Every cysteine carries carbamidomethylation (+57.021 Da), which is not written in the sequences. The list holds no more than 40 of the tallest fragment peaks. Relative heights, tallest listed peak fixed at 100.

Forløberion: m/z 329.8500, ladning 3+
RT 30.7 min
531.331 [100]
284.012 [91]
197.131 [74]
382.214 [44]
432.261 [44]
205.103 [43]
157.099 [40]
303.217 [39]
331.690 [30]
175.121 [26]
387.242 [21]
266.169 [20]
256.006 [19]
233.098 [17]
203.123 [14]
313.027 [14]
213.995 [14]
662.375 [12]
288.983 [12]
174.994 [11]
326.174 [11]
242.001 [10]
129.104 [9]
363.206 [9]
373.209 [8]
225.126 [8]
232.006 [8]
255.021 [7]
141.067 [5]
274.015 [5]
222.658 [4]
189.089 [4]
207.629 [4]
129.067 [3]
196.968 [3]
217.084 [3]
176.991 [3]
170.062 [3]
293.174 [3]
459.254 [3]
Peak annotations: 175.121 = y1 +R; 303.217 = y2 +K; 432.261 = y3 +E; 531.331 = y4 +V; 266.169 = y4^2; 662.375 = y5 +M; 331.690 = y5^2; 382.214 = y6^2 +T; 225.126 = b2 +(pyro)-QL; 326.174 = b3 +T; 207.629 = y3-H2O^2; 373.209 = y6-H2O^2; 197.131 = a2; 205.103 = int(TM-CO); 233.098 = int(TM)
Assignment: (pyro)-QLTMVEKR 99%
PTMs: cyclisation to pyroglutamate on the N-terminus
Monoisotopic mass: 986.5219 Da
Intensity explained: 60%
Organism: Homo sapiens

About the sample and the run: The sample derives from Homo sapiens. Cleaved with trypsin. The method of fragmentation was HCD.